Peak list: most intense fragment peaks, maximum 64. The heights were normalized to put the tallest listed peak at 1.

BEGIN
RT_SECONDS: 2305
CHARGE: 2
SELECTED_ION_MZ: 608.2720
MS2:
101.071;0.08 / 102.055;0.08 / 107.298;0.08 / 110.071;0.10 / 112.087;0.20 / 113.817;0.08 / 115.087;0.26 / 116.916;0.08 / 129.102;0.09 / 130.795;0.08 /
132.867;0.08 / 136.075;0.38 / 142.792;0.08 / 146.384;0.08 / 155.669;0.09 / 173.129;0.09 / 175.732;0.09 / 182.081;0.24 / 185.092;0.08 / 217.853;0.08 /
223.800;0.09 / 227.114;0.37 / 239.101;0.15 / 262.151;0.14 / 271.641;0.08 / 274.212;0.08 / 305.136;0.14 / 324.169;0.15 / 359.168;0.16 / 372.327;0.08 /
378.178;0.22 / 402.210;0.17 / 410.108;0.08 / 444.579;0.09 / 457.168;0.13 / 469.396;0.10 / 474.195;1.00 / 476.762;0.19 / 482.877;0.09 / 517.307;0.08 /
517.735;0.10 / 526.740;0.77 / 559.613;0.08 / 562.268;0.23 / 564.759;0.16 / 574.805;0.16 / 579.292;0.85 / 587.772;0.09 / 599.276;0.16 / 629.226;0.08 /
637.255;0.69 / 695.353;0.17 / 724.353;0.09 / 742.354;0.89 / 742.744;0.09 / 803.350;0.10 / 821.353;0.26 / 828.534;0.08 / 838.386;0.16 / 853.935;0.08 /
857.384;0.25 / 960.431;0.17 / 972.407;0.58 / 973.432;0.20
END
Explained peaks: 182.081 [y1 +Y], 239.101 [y2 +G], 579.292 [y5 +PSR], 742.354 [y6 +Y], 857.384 [y7 +D], 972.407 [y8 +D], 564.759 [y9^2 +R], 359.168 [b3 +SRD], 474.195 [b4 +D], 637.255 [b5 +Y], 821.353 [b7 +PS], 517.735 [b9^2 +RG], 378.178 [y3-NH3], 562.268 [y5-NH3], 724.353 [y6-H2O], 227.114 [b2-NH3], 457.168 [b4-NH3], 960.431 [b8-NH3], 599.276 [p-H2O^2], 185.092 [int(PS)], 112.087 [immonium R-NH3], 136.075 [immonium Y]
Proposed sequence: SRDDYPSRGY
Assignment confidence: 0.99
Chemical formula: C51H74N16O19; Calculated mass: 1214.5316 Da; Precursor mass error: -1.8 ppm; Share of listed intensity explained: 59%; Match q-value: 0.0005; Precursor neutral mass: 1214.529 Da; Stretches of unproven order: P6-S7

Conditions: The sample is from Homo sapiens. The study profiles HLA class I and class II (HLA-DR) ligandomes of primary acute myeloid leukemia tumor samples and two AML cell lines to look for endogenous neoantigens from recurrent shared mutations such as NPM1. Thirteen patient PBMC samples were each measured three times with complementary acquisition methods on an Orbitrap Elite, and the cell lines were measured on a Fusion Lumos. No enzymatic digestion preceded the measurement of these peptides. Precursor fragmentation: HCD.